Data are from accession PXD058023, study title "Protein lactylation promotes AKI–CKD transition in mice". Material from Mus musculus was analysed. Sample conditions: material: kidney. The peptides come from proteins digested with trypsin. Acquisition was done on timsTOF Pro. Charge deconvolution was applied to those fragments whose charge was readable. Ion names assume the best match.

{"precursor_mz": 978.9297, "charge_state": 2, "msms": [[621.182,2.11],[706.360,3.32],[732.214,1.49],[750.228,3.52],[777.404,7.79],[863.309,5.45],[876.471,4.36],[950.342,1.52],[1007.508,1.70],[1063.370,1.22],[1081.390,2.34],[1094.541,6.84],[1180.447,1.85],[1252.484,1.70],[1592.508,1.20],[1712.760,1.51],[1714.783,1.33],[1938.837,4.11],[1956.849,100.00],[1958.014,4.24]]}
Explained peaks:
* 706.360 = y5
* 777.404 = y6 +A
* 876.471 = y7 +V
* 1007.508 = y8 +M
* 1094.541 = y9 +S
* 1712.760 = y14
* 621.182 = b5
* 750.228 = b6 +E
* 863.309 = b7 +L
* 950.342 = b8 +S
* 1081.390 = b9 +M
* 1180.447 = b10 +V
* 732.214 = b6-H2O
* 1063.370 = b9-H2O
* 1956.849 = precursor
Assignment: DEEC(cam)SELSMVADK(hib)TEK
Conf.: fairly confident
Other candidates: none found
Elemental formula: C78H129N19O35S2
Monoisotopic mass: 1955.8340 Da
Mass error: +5.5 ppm
Intensity explained: 92%
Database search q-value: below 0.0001
Residues whose order the peaks leave open: D1-E2, E3-S5, D12-K16